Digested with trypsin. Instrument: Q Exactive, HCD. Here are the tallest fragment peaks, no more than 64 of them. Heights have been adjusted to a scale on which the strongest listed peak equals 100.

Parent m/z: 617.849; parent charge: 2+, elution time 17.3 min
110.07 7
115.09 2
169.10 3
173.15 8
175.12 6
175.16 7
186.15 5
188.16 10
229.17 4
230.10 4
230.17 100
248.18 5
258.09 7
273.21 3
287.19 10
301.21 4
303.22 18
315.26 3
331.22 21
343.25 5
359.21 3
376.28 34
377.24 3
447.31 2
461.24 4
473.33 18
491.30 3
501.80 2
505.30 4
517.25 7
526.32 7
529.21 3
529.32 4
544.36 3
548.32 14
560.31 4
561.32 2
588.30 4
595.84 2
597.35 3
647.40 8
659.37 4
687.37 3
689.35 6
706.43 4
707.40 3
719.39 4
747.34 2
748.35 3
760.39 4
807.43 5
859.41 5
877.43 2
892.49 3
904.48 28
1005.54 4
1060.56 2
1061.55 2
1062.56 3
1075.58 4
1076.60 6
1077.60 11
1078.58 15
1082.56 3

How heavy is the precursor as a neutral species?
1233.683 Da; that is (m/z − 1.00728) times 2.

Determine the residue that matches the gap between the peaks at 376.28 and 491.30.
Delta = 115.02; match: aspartate (D) (residue mass 115.03).

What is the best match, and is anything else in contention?
[TMT6plex]-TPC[Carbamidomethyl]VGDK[TMT6plex]
Estimated probability: 0.98
Alternative assignments: none close

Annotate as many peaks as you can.
y(1)+ (376.28), y(2)+ (491.30), y(3)+ (548.32), y(4)+ (647.40), y(5)+ (807.43), y(6)+ (904.48), b(1)+ (331.22), b(3)+ (588.30), b(4)+ (687.37), b(6)+ (859.41), a(1)+ (303.22), a(3)+ (560.31), a(4)+ (659.37), PC[Carbamidomethyl]VGD internal (529.21), cleaved tag (230.17)

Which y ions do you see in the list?
y1, y2, y3, y4, y5 and y6.

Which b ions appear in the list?
b1, b3, b4 and b6.